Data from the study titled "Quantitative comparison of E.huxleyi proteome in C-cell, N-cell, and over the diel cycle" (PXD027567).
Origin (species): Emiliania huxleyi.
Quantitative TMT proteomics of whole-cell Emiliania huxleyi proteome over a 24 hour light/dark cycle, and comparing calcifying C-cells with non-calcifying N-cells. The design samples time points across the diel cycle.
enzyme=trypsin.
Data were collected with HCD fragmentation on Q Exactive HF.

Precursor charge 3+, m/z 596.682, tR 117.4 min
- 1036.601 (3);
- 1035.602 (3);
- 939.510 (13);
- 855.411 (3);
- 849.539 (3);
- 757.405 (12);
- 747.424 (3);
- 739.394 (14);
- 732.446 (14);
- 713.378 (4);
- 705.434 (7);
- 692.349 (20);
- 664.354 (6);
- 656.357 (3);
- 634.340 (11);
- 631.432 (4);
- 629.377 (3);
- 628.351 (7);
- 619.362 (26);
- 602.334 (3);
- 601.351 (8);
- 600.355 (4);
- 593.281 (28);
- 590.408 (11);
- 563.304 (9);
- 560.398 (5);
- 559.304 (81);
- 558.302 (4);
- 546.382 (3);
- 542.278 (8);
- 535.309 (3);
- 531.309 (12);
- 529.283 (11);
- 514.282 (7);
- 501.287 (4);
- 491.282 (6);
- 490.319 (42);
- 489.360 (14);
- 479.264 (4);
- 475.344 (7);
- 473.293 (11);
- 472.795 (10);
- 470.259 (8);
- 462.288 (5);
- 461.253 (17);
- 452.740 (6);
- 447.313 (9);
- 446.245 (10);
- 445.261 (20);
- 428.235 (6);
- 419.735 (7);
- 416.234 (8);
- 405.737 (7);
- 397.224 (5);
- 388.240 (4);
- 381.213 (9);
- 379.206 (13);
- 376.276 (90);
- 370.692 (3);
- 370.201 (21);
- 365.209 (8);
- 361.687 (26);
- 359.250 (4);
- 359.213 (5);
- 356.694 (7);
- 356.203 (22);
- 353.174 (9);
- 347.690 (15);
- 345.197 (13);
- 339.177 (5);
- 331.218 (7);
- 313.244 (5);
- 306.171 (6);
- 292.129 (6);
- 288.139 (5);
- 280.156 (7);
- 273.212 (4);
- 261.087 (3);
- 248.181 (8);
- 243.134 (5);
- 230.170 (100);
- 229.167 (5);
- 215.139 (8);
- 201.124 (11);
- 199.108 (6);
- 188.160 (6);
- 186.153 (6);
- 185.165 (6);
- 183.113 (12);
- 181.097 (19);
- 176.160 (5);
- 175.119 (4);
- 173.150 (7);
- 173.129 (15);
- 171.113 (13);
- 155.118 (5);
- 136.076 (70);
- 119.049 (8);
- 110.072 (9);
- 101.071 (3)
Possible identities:
1. [+229.1629]-TNNPTVTVLENK[+229.1629] (0.99)
Modifications: a TMT 6/10/11-plex tag on the N-terminus and a TMT 6/10/11-plex tag on K12
Molecular formula: C72[13C]8H136N18[15N]2O25
Calculated monoisotopic mass: 1787.0195 Da
Cleavages seen: 9 of 11
Residues the ladder does not order: V6-V8
Matched peaks:
376.276 → y1
490.319 → y2
619.362 → y3
732.446 → y4
331.218 → b1
445.261 → b2
559.304 → b3
656.357 → b4
757.405 → b5
359.250 → y1-NH3
473.293 → y2-NH3
601.351 → y3-H2O
602.334 → y3-NH3
428.235 → b2-NH3
542.278 → b3-NH3
739.394 → b5-H2O
939.510 → b7-H2O
531.309 → a3
230.170 → intact tag